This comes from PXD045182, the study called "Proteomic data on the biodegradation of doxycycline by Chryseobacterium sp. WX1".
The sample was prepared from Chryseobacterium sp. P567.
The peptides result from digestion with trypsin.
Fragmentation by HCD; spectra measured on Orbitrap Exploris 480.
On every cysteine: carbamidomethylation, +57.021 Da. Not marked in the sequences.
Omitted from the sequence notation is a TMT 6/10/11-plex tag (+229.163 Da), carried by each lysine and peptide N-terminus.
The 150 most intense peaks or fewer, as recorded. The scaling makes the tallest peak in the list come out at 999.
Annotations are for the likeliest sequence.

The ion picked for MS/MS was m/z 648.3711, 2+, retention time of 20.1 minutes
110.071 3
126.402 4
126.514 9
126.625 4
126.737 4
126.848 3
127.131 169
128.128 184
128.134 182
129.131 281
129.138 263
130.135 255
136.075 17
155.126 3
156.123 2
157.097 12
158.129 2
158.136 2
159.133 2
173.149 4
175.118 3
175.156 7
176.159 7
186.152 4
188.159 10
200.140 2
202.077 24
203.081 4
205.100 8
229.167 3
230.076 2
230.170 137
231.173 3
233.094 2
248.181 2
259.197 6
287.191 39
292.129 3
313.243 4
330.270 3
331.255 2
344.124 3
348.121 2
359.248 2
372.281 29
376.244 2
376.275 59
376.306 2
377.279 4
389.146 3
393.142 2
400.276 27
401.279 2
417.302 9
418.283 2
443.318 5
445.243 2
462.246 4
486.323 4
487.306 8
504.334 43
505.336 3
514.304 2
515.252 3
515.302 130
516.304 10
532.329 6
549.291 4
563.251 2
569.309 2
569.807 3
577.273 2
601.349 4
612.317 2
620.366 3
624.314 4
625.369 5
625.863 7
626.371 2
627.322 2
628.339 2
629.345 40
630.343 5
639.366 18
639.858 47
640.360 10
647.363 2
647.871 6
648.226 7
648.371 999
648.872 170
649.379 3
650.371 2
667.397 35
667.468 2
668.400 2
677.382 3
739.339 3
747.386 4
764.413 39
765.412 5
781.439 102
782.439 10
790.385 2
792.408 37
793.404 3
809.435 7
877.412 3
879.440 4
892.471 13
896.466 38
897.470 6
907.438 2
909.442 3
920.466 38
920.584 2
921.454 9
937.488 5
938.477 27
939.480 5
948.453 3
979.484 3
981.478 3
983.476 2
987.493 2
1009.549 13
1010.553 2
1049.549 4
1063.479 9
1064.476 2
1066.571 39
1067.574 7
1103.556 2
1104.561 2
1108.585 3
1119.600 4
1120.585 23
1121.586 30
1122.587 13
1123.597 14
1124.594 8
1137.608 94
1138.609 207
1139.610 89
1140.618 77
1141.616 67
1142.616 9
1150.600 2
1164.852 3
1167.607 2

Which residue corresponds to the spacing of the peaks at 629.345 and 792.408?
The gap is 163.063, which matches tyrosine (Y), residue mass 163.063.

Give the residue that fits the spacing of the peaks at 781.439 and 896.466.
Spacing 115.027 -> aspartate (D), residue mass 115.027.

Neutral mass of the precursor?
Subtract 1.00728 from the m/z and multiply the result by 2: 1294.728 Da.

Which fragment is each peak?
376.275 is y_1; 504.334 is y_2; 667.397 is y_3; 781.439 is y_4; 896.466 is y_5; 1009.549 is y_6; 287.191 is b_1; 400.276 is b_2; 515.302 is b_3; 629.345 is b_4; 792.408 is b_5; 920.466 is b_6; 359.248 is y_1-17; 486.323 is y_2-18; 650.371 is y_3-17; 764.413 is y_4-17; 879.440 is y_5-17; 612.317 is b_4-17; 259.197 is a_1; 372.281 is a_2; 487.306 is a_3; 601.349 is a_4; 892.471 is a_6; 639.366 is prec-18^2+; 639.858 is prec-17^2+; 648.371 is prec^2+; 230.076 is int. DN; 292.129 is int. YQ; 393.142 is int. DNY; 136.075 is immonium Y; 230.170 is cleaved tag; 127.131 is tag reporter; 128.128 is tag reporter; 128.134 is tag reporter; 129.131 is tag reporter; 129.138 is tag reporter; 130.135 is tag reporter; 231.173 is cleaved tag M+1; 377.279 is y_1 M+1; 401.279 is b_2 M+1; 505.336 is y_2 M+1; 516.304 is b_3 M+1; 630.343 is b_4 M+1; 640.360 is prec-17^2+ M+1; 648.872 is prec^2+ M+1; 649.379 is prec^2+ M+2; 668.400 is y_3 M+1; 765.412 is y_4-17 M+1; 782.439 is y_4 M+1; 793.404 is b_5 M+1; 897.470 is y_5 M+1; 1010.553 is y_6 M+1

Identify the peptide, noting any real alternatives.
- GIDNYQK, probability 0.99